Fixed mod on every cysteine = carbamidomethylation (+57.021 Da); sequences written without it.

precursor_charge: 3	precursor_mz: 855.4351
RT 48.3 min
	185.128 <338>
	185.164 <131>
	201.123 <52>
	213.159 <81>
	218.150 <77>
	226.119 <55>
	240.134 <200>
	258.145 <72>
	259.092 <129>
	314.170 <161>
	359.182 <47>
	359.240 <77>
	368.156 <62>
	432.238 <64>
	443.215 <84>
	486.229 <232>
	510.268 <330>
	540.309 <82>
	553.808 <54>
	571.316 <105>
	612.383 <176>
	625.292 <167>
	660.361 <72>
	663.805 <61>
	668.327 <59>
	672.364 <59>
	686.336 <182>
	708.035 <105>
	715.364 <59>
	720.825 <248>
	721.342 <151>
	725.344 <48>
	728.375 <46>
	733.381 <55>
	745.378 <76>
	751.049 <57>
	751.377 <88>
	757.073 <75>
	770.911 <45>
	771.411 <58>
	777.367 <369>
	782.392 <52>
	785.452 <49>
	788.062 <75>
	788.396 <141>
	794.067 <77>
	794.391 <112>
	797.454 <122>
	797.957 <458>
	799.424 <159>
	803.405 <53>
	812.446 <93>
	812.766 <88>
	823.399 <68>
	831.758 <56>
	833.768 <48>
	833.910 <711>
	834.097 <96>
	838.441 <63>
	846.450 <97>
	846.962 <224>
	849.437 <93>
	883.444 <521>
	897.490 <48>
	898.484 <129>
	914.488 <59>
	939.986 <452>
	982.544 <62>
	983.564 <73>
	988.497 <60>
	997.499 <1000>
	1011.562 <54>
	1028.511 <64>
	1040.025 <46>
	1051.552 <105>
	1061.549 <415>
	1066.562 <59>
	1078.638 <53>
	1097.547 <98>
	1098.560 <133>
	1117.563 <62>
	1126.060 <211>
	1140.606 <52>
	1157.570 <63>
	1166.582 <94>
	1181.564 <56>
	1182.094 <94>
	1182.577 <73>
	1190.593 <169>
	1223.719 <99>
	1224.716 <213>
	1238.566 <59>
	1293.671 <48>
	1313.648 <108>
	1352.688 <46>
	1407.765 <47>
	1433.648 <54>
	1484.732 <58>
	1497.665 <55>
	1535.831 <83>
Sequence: ALEEKDLVLINAGSSAGRDDYTAR
Conf.: confident
Mods: none
Elemental formula: C108H178N32O40
Calculated mass: 2563.2878 Da
Mass error: -1.7 ppm
Cleavages seen: 14 of 23
Fragment assignments:
y19++ 997.50
y16++ 833.91
y17++ 883.44
y18++ 939.99
y20++ 1061.55
y15++ 777.37
b2+ 185.13
y4+ 510.27
y14++ 720.83
y21++ 1126.06
int. EK-H2O 240.13
b6+ 686.34
y22++ 1190.59
y5+ 625.29
b3+ 314.17
b7+ 799.42
int. LV-CO 185.16
b8+ 898.48
int. EE 259.09
b5+ 571.32
prec-H2O+++ 849.44
y21+++ iso1 751.38
b4+ 443.22
int. LV 213.16
int. EK 258.15
y21-NH3++ 1117.56
y13++ 663.81
y19-H2O++ 988.50
b6-H2O+ 668.33
b15++ iso1 771.41
y21+++ 751.05
y23+++ 831.76
b9+ 1011.56
b7-NH3+ 782.39
b15++ 770.91
Probably mixed in: LGVKFDHELTPDALR, 2+, precursor 855.96. Ions: y3+ 359.24, y6+ 672.36, y7+ 785.45, y8+ 914.49, y9+ 1051.55, b10+ 1140.61, y10+ 1166.58, y11+ 1313.65, b12+ 1352.69

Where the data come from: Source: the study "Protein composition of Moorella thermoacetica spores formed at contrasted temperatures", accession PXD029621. Species: Moorella thermoacetica ATCC 39073. Conditions of this sample: strain: ATCC 39073; material: spores; treatment: sporulation at 55 °C; medium: meat liver agar; extract: total spore protein extract. Digestion was done with trypsin. Note that the data were acquired on Exactive Plus with HCD fragmentation.